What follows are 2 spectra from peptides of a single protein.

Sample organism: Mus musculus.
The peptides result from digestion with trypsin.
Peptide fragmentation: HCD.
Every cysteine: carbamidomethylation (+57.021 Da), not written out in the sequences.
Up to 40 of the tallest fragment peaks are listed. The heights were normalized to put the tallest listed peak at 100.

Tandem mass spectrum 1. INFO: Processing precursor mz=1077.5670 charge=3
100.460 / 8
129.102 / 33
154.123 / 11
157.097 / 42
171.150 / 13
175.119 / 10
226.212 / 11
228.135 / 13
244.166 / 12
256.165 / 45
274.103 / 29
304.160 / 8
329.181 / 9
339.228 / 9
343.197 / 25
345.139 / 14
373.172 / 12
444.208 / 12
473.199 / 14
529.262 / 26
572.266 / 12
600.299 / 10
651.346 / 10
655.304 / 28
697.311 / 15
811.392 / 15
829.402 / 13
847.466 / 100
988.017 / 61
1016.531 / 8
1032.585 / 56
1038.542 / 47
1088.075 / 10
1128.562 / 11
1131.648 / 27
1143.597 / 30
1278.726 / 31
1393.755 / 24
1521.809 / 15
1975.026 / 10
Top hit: [+43.0058]-IVSGEAQTVQVTPENLQDFVGKPVFTVER [90%]
Fragment matches:
100.460 / 8 "none"
129.102 / 33 "a1"
154.123 / 11 "none"
157.097 / 42 "b1"
171.150 / 13 "none"
175.119 / 10 "y1"
226.212 / 11 "none"
228.135 / 13 "internal VQ"
244.166 / 12 "none"
256.165 / 45 "b2"
274.103 / 29 "internal SGE"
304.160 / 8 "y2"
329.181 / 9 "internal QTV"
339.228 / 9 "none"
343.197 / 25 "b3"
345.139 / 14 "internal SGEA"
373.172 / 12 "internal VSGE"
444.208 / 12 "none"
473.199 / 14 "none"
529.262 / 26 "b5"
572.266 / 12 "none"
600.299 / 10 "b6"
651.346 / 10 "y5"
655.304 / 28 "none"
697.311 / 15 "internal PENLQD"
811.392 / 15 "b8-H2O"
829.402 / 13 "b8"
847.466 / 100 "y7"
988.017 / 61 "y17^2"
1016.531 / 8 "none"
1032.585 / 56 "y9"
1038.542 / 47 "y18^2"
1088.075 / 10 "y19^2"
1128.562 / 11 "none"
1131.648 / 27 "y10"
1143.597 / 30 "y20-NH3^2"
1278.726 / 31 "y11"
1393.755 / 24 "y12"
1521.809 / 15 "y13"
1975.026 / 10 "y17"

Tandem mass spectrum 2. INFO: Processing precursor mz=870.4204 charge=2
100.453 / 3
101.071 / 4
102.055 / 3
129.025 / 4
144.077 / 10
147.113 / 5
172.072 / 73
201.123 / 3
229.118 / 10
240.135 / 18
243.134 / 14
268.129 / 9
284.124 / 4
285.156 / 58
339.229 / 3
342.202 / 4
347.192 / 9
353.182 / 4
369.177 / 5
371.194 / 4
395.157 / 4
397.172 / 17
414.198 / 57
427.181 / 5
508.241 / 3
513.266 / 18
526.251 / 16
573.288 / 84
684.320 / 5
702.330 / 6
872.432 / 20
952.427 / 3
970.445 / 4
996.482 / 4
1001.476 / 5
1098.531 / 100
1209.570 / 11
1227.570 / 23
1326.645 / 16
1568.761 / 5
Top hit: [+43.0058]-QLEVEPEGLEPEAEK [90%]
Fragment matches:
100.453 / 3 "none"
101.071 / 4 "immonium Q"
102.055 / 3 "immonium E"
129.025 / 4 "none"
144.077 / 10 "a1"
147.113 / 5 "y1"
172.072 / 73 "b1"
201.123 / 3 "internal EV-CO"
229.118 / 10 "internal EV"
240.135 / 18 "none"
243.134 / 14 "internal LE"
268.129 / 9 "b2-NH3"
284.124 / 4 "internal PEG"
285.156 / 58 "b2"
339.229 / 3 "none"
342.202 / 4 "internal LEV"
347.192 / 9 "y3"
353.182 / 4 "none"
369.177 / 5 "none"
371.194 / 4 "none"
395.157 / 4 "none"
397.172 / 17 "b3-NH3"
414.198 / 57 "b3"
427.181 / 5 "internal EPEA"
508.241 / 3 "none"
513.266 / 18 "b4"
526.251 / 16 "internal PEGLE"
573.288 / 84 "y5"
684.320 / 5 "y6-H2O"
702.330 / 6 "y6"
872.432 / 20 "y8"
952.427 / 3 "none"
970.445 / 4 "none"
996.482 / 4 "none"
1001.476 / 5 "y9"
1098.531 / 100 "y10"
1209.570 / 11 "y11-H2O"
1227.570 / 23 "y11"
1326.645 / 16 "y12"
1568.761 / 5 "y14"

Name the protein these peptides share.
Lon protease homolog, mitochondrial (Lonp1, Q8CGK3).

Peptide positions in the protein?
QLEVEPEGLEPEAEK (207-221), IVSGEAQTVQVTPENLQDFVGKPVFTVER (716-744).

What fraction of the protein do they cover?
Covered: 44 of 949 residues = 5%.